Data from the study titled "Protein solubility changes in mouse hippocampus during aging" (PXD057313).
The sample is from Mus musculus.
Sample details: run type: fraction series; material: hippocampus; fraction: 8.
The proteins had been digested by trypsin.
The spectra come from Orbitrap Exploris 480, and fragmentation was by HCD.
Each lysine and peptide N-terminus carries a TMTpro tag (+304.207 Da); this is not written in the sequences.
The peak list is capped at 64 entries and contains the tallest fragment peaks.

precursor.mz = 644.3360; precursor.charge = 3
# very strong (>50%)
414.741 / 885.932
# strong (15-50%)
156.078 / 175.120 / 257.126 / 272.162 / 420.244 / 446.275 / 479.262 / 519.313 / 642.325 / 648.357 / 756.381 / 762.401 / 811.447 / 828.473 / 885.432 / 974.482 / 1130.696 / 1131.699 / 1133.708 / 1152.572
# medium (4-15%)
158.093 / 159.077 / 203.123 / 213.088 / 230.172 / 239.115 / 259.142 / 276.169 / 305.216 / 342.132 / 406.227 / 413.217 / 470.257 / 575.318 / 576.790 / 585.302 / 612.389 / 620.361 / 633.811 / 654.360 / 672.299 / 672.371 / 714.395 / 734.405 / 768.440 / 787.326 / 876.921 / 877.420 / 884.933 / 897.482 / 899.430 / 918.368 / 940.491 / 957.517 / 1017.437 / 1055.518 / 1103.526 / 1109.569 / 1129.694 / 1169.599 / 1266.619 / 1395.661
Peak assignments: y(1) +R 175.120 | y(2) +T 276.169 | y(4) +GI 446.275 | y(5) +E 575.318 | y(7) +PR 828.473 | y(7)^2 414.741 | y(8) +E 957.517 | y(8)^2 479.262 | y(10) +PD 1169.599 | y(10)^2 585.302 | y(11)^2 +N 642.325 | y(13)^2 +VE 756.381 | b(1) +D 420.244 | b(2) +V 519.313 | b(3) +E 648.357 | b(4) +N 762.401 | b(6) +PD 974.482 | b(7) +E 1103.526 | y(1)-NH3 158.093 | y(2)-NH3 259.142 | y(6)-NH3 714.395 | y(7)-NH3 811.447 | y(7)-NH3^2 406.227 | y(8)-NH3 940.491 | y(8)-H2O^2 470.257 | y(9)-NH3 1055.518 | y(10)-NH3 1152.572 | y(10)-NH3^2 576.790 | y(11)-NH3 1266.619 | y(11)-NH3^2 633.811 | y(12)-NH3 1395.661 | a(3) 620.361 | a(4) 734.405 | int(PD) 213.088 | int(GIT) 272.162 | int(PDE) 342.132 | int(PREGIT) 654.360 | cleaved tag 305.216
Leading candidate: DVENPDEPREGITR
P(correct): 99%
Other possibilities: -
Chemical formula: C74[13C]7H132N22[15N]2O30
Precursor mass error: +7.5 ppm
Explained intensity: 63%
Protein match: RAB3 GTPase activating protein subunit 2 (Rab3gap2, E9QKE4)
Residues: 963-976
Species: Mus musculus
Residues whose order the peaks leave open: P5-D6, P8-R9, G11-I12